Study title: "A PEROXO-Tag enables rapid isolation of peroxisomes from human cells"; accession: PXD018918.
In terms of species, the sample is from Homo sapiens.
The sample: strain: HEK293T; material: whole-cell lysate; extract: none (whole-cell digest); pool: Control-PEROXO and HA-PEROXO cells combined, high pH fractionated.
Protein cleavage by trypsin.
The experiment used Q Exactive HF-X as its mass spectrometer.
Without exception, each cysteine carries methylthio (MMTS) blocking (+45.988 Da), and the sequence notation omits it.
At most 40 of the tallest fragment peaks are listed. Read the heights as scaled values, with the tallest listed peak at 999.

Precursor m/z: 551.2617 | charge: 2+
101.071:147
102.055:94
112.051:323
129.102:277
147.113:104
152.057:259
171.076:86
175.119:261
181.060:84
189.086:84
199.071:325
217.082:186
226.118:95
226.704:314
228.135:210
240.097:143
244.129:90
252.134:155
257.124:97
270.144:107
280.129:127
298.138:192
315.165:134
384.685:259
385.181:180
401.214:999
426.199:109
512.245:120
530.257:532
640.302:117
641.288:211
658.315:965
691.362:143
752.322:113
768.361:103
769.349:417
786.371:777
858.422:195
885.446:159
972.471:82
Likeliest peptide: ESVQQEPER (prob. 0.99)
Mods: none
Monoisotopic mass: 1100.5098 Da
Precursor mass error: -0.9 ppm
Matched intensity: 72%
From protein: Ubiquitin-conjugating enzyme E2 E2 (UBE2E2, Q96LR5)
Taxon: Homo sapiens
Neutral mass: 1100.509 Da
Order taken from the database: P7-E8
Ions assigned:
- y1, 175.119
- y3, 401.214
- y4, 530.257
- y5, 658.315
- y6, 786.371
- y7, 885.446
- y8, 972.471
- b2, 217.082
- y4-H2O, 512.245
- y5-H2O, 640.302
- y5-NH3, 641.288
- y6-H2O, 768.361
- y6-NH3, 769.349
- y6-H2O++, 384.685
- y6-NH3++, 385.181
- b2-H2O, 199.071
- b3-H2O, 298.138
- b4-H2O, 426.199
- a1, 102.055
- a2, 189.086
- int VQ, 228.135
- int QQ, 257.124
- int SVQ, 315.165
- imm. Q, 101.071